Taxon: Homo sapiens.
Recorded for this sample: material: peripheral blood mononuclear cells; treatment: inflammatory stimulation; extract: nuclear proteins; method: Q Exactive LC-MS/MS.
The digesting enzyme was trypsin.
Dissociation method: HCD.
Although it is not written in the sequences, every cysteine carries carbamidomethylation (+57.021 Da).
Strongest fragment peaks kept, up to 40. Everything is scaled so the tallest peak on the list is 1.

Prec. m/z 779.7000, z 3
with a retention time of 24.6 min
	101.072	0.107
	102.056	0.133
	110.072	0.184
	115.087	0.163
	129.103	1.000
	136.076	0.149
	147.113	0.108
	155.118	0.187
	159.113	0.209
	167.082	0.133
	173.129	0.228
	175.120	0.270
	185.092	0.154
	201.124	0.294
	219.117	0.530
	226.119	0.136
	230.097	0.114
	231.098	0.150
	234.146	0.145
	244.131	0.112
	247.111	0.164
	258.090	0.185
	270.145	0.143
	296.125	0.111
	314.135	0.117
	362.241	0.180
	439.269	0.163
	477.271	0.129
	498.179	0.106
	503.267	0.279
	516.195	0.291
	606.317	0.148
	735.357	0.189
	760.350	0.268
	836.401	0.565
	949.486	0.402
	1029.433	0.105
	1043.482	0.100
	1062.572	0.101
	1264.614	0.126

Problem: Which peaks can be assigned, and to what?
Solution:
ion	m/z
y1-H2O	129.103
y7	836.401
a2	219.117
y8	949.486
internal PSESD	516.195
b4	503.267
b6	760.350
y6	735.357
internal PC	258.090
y3	362.241
b2	247.111
b4-CH4SO	439.269
internal PS	185.092
internal TE	231.098
y5	606.317
y2	234.146
internal QP	226.119
immonium E	102.056
internal PS-H2O	167.082
y4	477.271
internal PSE	314.135
internal PC-CO	230.097
internal DK	244.131
internal PSE-H2O	296.125
y1	147.113
immonium Q	101.072
y9	1062.572
b18-H2O++	1043.482

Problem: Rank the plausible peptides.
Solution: M[Oxidation]VKQPCPSESDIITEEDKSK
Conf.: 99%

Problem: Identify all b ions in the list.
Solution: b2, b4 and b6.

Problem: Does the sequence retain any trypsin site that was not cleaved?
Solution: 2, namely after K3 and K18.

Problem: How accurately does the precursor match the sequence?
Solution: Referenced to the computed m/z of 779.7031, the error is -4.0 ppm.

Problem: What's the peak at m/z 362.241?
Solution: At m/z 362.241: y3, corresponding to the last 3 residues (KSK), charge 1+.